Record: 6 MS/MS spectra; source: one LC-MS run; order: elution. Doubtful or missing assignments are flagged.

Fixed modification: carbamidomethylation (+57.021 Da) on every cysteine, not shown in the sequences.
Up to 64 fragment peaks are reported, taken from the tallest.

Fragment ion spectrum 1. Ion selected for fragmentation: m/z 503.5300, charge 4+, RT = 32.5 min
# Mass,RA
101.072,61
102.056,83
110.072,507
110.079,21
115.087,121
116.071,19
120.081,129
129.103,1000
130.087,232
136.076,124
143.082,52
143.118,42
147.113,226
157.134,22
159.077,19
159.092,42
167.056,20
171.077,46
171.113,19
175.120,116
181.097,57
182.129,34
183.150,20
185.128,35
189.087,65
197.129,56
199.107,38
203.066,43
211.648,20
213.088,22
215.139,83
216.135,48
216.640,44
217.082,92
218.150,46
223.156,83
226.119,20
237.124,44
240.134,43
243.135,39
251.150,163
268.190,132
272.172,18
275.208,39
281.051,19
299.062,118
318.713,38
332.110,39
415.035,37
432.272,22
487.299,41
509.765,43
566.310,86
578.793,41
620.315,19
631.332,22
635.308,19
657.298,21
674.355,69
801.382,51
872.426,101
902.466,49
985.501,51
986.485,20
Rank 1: HLKALTSELANARDESKK
Confidence: highly likely, 90%
Runners-up: n/a
Assignments:
| m/z | ion |
|---|---|
| 129.103 | y1-18 |
| 110.072 | imm(H) |
| 130.087 | y1-17 |
| 147.113 | y1 |
| 251.150 | b2 |
| 566.310 | y10(2+) |
| 223.156 | a2 |
| 102.056 | imm(E) |
| 216.640 | b4-18(2+) |
| 509.765 | y9(2+) |
| 275.208 | y2 |
| 332.110 | internal DES |
| 432.272 | b4-18 |

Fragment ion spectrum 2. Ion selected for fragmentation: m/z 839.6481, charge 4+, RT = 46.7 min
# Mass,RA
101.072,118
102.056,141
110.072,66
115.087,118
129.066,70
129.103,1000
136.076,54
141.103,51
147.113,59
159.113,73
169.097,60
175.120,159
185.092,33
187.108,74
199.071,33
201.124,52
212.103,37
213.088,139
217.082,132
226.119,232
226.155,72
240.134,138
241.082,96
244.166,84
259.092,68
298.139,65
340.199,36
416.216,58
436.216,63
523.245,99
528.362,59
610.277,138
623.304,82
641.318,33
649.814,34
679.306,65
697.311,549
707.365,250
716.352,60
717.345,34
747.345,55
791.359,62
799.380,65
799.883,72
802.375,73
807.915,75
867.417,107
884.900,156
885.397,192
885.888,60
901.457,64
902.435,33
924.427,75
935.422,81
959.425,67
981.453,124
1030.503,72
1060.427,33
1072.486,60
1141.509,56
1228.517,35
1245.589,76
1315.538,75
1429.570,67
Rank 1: VSESEGKLEGQATAVTPNKNSSCGGGISSSSSSR
Confidence: highly likely, 90%
Runners-up: n/a
Assignments:
| m/z | ion |
|---|---|
| 697.311 | y7 |
| 885.397 | y18(2+) iso1 |
| 175.120 | y1 |
| 884.900 | y18(2+) |
| 102.056 | imm(E) |
| 610.277 | y6 |
| 981.453 | y11 |
| 101.072 | imm(Q) |
| 867.417 | y9 |
| 523.245 | y5 |
| 935.422 | y19(2+) |
| 924.427 | y10 |
| 1315.538 | y14 |
| 187.108 | b2 |
| 159.113 | a2 |
| 1429.570 | y15 |
| 298.139 | b3-18 |
| 679.306 | y7-18 |
| 436.216 | y4 |
| 169.097 | b2-18 |
| 1141.509 | y12 |
| 340.199 | internal PNK |
| 1228.517 | y13 |
| 717.345 | b7 |
| 649.814 | b13-18(2+) |

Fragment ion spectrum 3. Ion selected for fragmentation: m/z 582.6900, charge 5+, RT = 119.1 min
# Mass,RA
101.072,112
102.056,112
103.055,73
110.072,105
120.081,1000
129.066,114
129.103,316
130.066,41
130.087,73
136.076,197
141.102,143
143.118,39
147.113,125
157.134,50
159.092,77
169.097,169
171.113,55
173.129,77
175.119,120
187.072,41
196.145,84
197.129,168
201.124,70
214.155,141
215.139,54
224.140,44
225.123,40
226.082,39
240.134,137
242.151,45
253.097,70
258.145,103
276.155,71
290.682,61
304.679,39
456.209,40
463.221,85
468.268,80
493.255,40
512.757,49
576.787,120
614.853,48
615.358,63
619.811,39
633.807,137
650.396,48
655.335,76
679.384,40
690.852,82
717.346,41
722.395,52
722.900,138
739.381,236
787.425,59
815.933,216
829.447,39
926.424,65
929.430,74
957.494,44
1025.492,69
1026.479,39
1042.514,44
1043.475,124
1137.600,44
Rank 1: QISDVERDVQN[Deamidated]FPAATDEKDKFVEK
Confidence: about even, 55%
Runners-up: QISDVERDVQ[Deamidated]NFPAATDEKDKFVEK [less likely, 25%]; QISDVERDVQNFPAATDEKDKFVEK as its M+1 isotope [less likely, 10%]
Assignments under the best match:
| m/z | ion |
|---|---|
| 120.081 | imm(F) |
| 129.103 | y1-18 |
| 739.381 | y13(2+) |
| 169.097 | internal PA |
| 141.102 | internal PA-28 |
| 214.155 | a2 |
| 240.134 | internal PAA |
| 147.113 | y1 |
| 576.787 | b10-18(2+) |
| 101.072 | a1 |
| 102.056 | imm(E) |
| 258.145 | y2-18 |
| 463.221 | b8-18(2+) |
| 690.852 | y12(2+) |
| 173.129 | internal IS-28 |
| 655.335 | y11(2+) |
| 130.087 | y1-17 |
| 276.155 | y2 |
| 201.124 | internal IS |
| 1025.492 | b9-17 |
| 926.424 | b8-17 |
| 512.757 | b9-18(2+) |
| 242.151 | b2 |
| 1042.514 | b9 |
| 224.140 | b2-18 |
| 130.066 | y2-17(2+) |
| 225.123 | b2-17 |
| 493.255 | y13(3+) |
| 456.209 | internal PAATD |
| 619.811 | y10(2+) |

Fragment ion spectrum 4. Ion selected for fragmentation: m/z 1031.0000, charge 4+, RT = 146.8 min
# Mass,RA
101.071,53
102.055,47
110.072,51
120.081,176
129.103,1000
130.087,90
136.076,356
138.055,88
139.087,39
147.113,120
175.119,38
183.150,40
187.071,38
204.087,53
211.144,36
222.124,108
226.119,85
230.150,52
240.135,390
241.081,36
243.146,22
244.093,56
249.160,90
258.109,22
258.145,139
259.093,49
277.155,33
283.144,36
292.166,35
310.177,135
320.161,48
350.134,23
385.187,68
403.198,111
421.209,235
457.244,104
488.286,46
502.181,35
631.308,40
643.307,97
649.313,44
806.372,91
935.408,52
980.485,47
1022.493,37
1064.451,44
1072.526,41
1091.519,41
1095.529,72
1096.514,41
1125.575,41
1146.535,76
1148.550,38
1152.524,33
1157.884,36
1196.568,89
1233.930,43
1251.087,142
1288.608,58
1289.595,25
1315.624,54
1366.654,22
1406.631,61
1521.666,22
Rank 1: EKYIDQEELNKTKPIWTRNPDDITQEEYGEFYK as its M+1 isotope
Confidence: more likely than not, 65%
Runners-up: EKYIDQEELN[Deamidated]KTKPIWTRNPDDITQEEYGEFYK [less likely, 20%]; another sequence or form [less likely, 15%]
Assignments under the best match:
| m/z | ion |
|---|---|
| 129.103 | y1-18 |
| 240.135 | b2-18 |
| 136.076 | imm(Y) |
| 421.209 | b3 |
| 120.081 | imm(F) |
| 1251.087 | y20(2+) |
| 258.145 | b2 |
| 310.177 | y2 |
| 147.113 | y1 |
| 403.198 | b3-18 |
| 457.244 | y3 |
| 643.307 | y5 |
| 806.372 | y6 |
| 249.160 | internal YI-28 |
| 130.087 | y1-17 |
| 1406.631 | y11 |
| 244.093 | internal DQ |
| 101.071 | imm(Q) |
| 935.408 | y7 |
| 230.150 | a2 |
| 259.093 | internal EE |
| 102.055 | a1 |
| 1064.451 | y8 |
| 649.313 | b5 |
| 1233.930 | y30(3+) |
| 183.150 | internal PI-28 |
| 631.308 | b5-18 |
| 187.071 | internal GE |
| 1148.550 | b9 |
| 1157.884 | y28(3+) |
| 211.144 | internal PI |
| 241.081 | internal EE-18 |
| 292.166 | y2-18 |
| 277.155 | internal YI |
| 350.134 | internal EYG |
| 1521.666 | y12 |
| 243.146 | internal NK |
| 258.109 | internal QE |

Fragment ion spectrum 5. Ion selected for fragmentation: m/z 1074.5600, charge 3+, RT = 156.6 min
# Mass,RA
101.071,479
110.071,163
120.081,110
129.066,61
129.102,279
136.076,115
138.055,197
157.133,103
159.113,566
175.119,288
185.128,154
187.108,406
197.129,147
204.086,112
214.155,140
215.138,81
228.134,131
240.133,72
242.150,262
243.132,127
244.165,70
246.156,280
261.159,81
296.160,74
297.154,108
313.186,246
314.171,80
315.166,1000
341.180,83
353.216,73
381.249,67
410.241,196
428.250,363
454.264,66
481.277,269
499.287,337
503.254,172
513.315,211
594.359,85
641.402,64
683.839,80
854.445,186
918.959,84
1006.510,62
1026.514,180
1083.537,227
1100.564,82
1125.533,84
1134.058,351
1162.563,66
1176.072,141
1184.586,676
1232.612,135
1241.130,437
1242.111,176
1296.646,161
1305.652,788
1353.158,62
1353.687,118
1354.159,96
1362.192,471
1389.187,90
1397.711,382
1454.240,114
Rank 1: SVQLAIEITTNSQEAAAKHEAQRLEQEAR
Confidence: almost certain, 99%
Runners-up: n/a
Assignments:
| m/z | ion |
|---|---|
| 315.166 | b3 |
| 1305.652 | y23(2+) |
| 1184.586 | y21(2+) |
| 159.113 | a2 |
| 101.071 | imm(Q) |
| 1362.192 | y24(2+) |
| 1241.130 | y22(2+) |
| 187.108 | b2 |
| 1397.711 | y25(2+) |
| 428.250 | b4 |
| 1134.058 | y20(2+) |
| 499.287 | b5 |
| 175.119 | y1 |
| 246.156 | y2 |
| 481.277 | b5-18 |
| 242.150 | internal QL |
| 313.186 | internal QLA |
| 1083.537 | y19(2+) |
| 410.241 | b4-18 |
| 854.445 | y15(2+) |
| 1026.514 | y18(2+) |
| 503.254 | y4 |
| 110.071 | imm(H) |
| 1296.646 | y23-18(2+) |
| 185.128 | internal LA |
| 197.129 | internal IT-18 |
| 1176.072 | y21-17(2+) |
| 214.155 | internal QL-28 |
| 1232.612 | y22-17(2+) |
| 228.134 | internal VQ |
| 243.132 | internal IE |
| 1353.687 | y24-17(2+) |
| 1454.240 | y26(2+) |
| 297.154 | b3-18 |
| 157.133 | internal LA-28 |
| 1389.187 | y25-17(2+) |
| 594.359 | b6-18 |
| 918.959 | y16(2+) |
| 1125.533 | y20-17(2+) |
| 1100.564 | y9 |
| 215.138 | internal IT |
| 314.171 | internal AIE |
| 683.839 | y11(2+) |
| 296.160 | internal AIE-18 |

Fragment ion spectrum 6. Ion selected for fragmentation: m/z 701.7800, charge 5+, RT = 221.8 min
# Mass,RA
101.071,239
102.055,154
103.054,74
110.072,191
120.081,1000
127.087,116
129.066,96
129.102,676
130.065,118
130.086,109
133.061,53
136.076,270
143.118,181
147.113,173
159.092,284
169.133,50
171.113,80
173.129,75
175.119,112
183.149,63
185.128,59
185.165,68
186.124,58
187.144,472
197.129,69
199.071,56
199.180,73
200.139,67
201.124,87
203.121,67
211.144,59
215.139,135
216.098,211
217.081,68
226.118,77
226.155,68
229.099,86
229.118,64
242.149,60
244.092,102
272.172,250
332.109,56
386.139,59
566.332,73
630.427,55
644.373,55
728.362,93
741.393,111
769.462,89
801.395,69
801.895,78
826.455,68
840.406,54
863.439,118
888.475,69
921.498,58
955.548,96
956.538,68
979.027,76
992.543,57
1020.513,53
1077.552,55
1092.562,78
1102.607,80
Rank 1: TIGLREVWFFGLQ[Deamidated]YQDTKGFSTWLKLNKK
Confidence: more likely than not, 65%
Runners-up: TIGLREVWFFGLQYQDTKGFSTWLKLNKK as its M+1 isotope [less likely, 15%]; TIGLREVWFFGLQYQ[Deamidated]DTKGFSTWLKLNKK [less likely, 10%]
Assignments under the best match:
| m/z | ion |
|---|---|
| 120.081 | imm(F) |
| 129.102 | y1-18 |
| 187.144 | a2 |
| 159.092 | imm(W) |
| 136.076 | imm(Y) |
| 101.071 | imm(Q) |
| 147.113 | y1 |
| 102.055 | imm(E) |
| 215.139 | b2 |
| 130.086 | y1-17 |
| 955.548 | b8 |
| 769.462 | b7 |
| 1102.607 | b9 |
| 1092.562 | b18(2+) |
| 979.027 | y16(2+) |
| 197.129 | b2-18 |
| 1077.552 | b27(3+) |
| 630.427 | y5 |

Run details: The sample material stems from Homo sapiens. The sample: material: peripheral blood mononuclear cells; treatment: untreated control; extract: cytoplasmic proteins; method: LC-MS/MS, Q Exactive. Digestion protease: trypsin. The peptide ions were fragmented by HCD.